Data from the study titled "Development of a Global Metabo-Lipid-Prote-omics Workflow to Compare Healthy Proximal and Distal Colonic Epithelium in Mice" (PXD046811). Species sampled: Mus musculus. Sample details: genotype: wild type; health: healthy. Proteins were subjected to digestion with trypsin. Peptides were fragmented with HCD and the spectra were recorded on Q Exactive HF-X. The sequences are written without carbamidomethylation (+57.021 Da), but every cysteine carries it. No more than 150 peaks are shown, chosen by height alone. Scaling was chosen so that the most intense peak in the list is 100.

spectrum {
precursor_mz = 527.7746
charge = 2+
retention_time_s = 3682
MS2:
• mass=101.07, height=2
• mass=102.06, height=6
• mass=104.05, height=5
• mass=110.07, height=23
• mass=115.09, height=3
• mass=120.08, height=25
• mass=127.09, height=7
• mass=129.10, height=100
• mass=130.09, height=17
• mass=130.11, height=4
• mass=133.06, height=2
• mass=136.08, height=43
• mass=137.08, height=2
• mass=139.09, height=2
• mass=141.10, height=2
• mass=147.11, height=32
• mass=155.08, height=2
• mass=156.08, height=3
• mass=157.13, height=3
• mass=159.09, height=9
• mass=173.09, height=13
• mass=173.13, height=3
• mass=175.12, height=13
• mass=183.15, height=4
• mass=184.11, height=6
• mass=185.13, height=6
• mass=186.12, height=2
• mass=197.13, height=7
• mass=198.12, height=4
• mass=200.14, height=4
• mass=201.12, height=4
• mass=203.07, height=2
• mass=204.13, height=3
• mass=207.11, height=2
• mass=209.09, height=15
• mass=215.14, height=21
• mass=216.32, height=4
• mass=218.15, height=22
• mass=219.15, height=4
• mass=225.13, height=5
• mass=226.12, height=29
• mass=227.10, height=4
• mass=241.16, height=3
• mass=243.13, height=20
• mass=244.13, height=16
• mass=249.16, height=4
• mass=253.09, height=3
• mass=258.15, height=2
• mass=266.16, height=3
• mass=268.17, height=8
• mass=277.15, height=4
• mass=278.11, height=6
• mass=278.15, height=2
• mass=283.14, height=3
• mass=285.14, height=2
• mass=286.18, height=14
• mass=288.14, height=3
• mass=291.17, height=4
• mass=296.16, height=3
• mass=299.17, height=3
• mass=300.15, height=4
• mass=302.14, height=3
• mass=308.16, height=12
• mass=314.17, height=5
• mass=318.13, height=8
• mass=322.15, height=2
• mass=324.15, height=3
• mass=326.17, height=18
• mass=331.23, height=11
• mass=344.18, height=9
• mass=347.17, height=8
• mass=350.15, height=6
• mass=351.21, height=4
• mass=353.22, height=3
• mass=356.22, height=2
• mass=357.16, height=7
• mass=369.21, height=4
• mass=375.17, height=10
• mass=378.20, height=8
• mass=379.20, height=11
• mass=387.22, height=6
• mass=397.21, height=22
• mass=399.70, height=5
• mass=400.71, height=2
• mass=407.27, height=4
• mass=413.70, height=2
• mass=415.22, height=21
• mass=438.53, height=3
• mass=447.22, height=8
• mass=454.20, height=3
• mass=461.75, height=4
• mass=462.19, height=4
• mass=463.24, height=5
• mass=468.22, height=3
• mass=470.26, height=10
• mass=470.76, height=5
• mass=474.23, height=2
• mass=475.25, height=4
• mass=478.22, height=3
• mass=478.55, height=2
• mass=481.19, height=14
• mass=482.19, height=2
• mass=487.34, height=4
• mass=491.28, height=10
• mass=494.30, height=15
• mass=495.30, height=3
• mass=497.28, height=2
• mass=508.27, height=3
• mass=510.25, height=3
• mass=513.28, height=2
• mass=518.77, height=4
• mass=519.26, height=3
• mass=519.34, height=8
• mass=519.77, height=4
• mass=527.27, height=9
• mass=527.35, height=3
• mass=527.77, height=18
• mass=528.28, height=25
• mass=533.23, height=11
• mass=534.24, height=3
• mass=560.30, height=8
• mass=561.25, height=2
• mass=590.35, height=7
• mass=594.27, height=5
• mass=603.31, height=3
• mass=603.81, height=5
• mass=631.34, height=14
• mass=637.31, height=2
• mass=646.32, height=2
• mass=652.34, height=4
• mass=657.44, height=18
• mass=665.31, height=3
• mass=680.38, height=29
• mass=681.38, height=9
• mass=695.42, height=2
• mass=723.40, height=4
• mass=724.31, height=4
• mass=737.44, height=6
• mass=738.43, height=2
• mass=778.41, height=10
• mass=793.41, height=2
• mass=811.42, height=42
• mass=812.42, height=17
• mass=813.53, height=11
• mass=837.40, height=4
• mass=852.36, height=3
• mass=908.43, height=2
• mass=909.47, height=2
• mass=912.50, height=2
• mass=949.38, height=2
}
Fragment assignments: {"129.10": "y1-H2O+", "136.08": "Y immonium", "811.42": "y6+", "147.11": "y1+", "680.38": "y5+", "226.12": "b2-H2O+", "218.15": "y2+", "527.77": "p++", "130.09": "y1-NH3+", "812.42": "y6+ 13C", "244.13": "b2+", "494.30": "y4+", "481.19": "internal-MWY", "331.23": "y3+", "375.17": "b3+", "470.26": "y7++", "681.38": "y5+ 13C", "159.09": "W immonium", "357.16": "b3-H2O+", "463.24": "internal-WYL", "470.76": "y7++ 13C", "594.27": "internal-MWYL", "104.05": "M immonium", "724.31": "b5+", "518.77": "p-H2O++", "227.10": "b2-NH3+", "200.14": "y2-H2O+", "461.75": "y7-NH3++", "130.11": "y1-H2O+ 13C", "201.12": "y2-NH3+", "837.40": "b6+", "519.26": "p-NH3++", "495.30": "y4+ 13C", "482.19": "internal-MWY 13C", "137.08": "Y immonium 13C", "561.25": "b4+", "908.43": "b7+"}
Possible sequences:
* DKMWYLAK, 99%
Elemental formula: C50H75N11O12S; Calculated monoisotopic mass: 1053.5317 Da; Error: +2.8 ppm; Species: Mus musculus; Observed mass: 1053.535 Da; Residues whose order the peaks leave open: none
Apparently also in the isolation window: ELGVGLALRK/2 at m/z 528.33, with b2+ 243.13, b3+ 300.15, y4+ 487.34, y6+ 657.44, y8+ 813.53